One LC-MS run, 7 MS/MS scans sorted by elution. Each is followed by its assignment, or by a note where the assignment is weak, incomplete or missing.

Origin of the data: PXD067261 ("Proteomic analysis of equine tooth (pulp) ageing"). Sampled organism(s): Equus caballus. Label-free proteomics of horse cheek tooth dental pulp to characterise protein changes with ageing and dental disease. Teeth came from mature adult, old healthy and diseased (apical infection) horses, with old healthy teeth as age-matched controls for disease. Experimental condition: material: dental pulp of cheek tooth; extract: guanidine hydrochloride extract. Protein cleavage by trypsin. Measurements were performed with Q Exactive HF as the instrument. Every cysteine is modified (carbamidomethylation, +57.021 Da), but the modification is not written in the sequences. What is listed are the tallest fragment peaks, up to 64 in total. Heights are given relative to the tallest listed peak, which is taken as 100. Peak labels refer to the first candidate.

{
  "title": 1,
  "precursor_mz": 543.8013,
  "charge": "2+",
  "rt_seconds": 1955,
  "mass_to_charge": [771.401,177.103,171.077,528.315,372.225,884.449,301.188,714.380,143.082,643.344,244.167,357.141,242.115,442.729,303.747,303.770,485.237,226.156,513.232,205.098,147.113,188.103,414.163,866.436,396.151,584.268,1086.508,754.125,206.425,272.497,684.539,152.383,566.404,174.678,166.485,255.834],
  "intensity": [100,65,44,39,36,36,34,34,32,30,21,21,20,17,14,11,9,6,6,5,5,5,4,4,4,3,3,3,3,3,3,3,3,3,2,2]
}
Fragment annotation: none made
Ranked matches: no peptide assigned

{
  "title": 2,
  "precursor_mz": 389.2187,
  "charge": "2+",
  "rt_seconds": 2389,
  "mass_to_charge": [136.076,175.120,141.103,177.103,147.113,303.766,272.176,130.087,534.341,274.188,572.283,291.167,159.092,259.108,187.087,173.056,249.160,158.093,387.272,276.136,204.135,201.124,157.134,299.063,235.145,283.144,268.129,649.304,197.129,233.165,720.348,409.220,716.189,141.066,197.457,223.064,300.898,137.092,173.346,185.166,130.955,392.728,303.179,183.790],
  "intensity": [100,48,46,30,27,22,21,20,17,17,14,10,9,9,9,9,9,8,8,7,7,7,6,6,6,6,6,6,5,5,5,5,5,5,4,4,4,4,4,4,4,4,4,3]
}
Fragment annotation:
175.120: y1 +R
274.188: y2 +V
387.272: y3 +L
534.341: y4 +F
173.056: b2 +DG
158.093: y1-17
Ranked matches:
1. DGAFLVR	possible
2. EGGFIVR	unlikely
The evidence is split between these peptides.

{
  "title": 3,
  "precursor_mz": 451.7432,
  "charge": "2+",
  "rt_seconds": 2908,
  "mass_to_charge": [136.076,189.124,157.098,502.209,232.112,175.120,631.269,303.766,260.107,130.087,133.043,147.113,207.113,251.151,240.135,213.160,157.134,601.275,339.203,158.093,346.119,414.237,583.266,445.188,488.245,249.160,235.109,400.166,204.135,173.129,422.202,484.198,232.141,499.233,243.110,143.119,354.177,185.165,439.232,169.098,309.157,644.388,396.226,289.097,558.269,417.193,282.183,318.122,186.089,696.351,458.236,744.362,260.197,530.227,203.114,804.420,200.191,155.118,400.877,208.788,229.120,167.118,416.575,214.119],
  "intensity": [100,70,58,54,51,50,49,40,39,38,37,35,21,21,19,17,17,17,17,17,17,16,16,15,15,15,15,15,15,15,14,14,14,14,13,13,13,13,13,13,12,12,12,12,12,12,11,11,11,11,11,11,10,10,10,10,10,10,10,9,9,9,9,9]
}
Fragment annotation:
189.124: y2 +VA
157.098: b2 +GV
214.119: b3 +G
502.209: b6 +GAC
601.275: b7 +V
484.198: b6-18
583.266: b7-18
696.351: b8-18
133.043: C(cam) immonium
Ranked matches:
1. GVGGACVLVA	likely

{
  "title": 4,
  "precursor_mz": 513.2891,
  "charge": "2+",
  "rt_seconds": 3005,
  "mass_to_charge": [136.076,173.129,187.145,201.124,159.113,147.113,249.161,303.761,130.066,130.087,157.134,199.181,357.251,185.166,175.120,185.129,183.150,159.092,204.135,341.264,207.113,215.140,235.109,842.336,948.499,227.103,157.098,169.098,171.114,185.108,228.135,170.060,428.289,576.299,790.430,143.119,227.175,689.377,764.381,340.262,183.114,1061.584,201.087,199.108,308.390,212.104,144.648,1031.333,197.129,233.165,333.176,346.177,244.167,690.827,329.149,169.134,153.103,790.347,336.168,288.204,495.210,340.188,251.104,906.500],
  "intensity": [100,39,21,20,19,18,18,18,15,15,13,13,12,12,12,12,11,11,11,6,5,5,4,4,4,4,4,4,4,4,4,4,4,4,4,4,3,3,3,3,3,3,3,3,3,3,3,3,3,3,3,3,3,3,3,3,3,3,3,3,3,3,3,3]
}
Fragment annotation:
147.113: y1 +K
204.135: y2 +G
227.175: b2 +IL
576.299: b5 +FSD
130.087: y1-17
199.181: a2
Ranked matches:
1. ILFSDVFGK	unlikely
Probably mixed in: LYSILGTTLKDEGK (3+), giving y3 333.176, y7 790.430, y9 948.499, y10 1061.584

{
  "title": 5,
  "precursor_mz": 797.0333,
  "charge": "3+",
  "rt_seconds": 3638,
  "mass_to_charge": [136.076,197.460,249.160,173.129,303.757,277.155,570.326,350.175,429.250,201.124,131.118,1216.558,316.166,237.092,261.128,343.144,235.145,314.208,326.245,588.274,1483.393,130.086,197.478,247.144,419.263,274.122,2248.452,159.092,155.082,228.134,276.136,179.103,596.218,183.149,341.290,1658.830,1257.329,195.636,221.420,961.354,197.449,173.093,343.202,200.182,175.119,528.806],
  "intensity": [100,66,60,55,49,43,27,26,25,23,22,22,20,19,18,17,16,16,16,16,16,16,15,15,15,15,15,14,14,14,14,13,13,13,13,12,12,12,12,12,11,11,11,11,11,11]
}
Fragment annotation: none made
Ranked matches: unassigned

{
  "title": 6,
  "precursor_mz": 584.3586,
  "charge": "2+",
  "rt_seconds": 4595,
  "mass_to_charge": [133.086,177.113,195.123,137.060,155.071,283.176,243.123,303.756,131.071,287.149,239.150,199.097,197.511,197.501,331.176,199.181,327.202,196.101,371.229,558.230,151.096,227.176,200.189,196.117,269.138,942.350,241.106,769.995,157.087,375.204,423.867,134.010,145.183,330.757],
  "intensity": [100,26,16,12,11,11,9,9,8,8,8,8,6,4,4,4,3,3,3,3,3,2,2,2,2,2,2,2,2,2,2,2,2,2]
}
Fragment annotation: none made
Ranked matches: no confident match

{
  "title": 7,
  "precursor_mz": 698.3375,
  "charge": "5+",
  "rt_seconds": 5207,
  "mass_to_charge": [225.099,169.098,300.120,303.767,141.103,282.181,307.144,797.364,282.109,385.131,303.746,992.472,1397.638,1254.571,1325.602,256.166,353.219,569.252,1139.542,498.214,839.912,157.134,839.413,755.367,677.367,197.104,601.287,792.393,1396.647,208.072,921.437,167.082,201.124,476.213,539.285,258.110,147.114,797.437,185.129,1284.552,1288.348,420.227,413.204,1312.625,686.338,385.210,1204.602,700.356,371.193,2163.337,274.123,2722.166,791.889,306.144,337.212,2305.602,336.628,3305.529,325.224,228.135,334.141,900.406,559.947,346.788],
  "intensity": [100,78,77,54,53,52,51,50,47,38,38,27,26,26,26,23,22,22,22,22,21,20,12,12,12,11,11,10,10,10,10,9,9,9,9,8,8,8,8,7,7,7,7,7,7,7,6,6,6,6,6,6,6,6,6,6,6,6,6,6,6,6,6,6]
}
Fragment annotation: none made
Ranked matches: no peptide assigned
Seems to contain ions of: SHCIAEVKEDDLPSDLPALAADFAEDKEICK (5+), giving y1 147.114, b2 225.099, y2 307.144, b3 385.131, y3 420.227, b4 498.214, b5 569.252, y5 677.367, y6 792.393, b7 797.364, y7 921.437, y8 992.472, y9 1139.542, y10 1254.571, b11 1284.552, y11 1325.602, y12 1396.647, b12 1397.638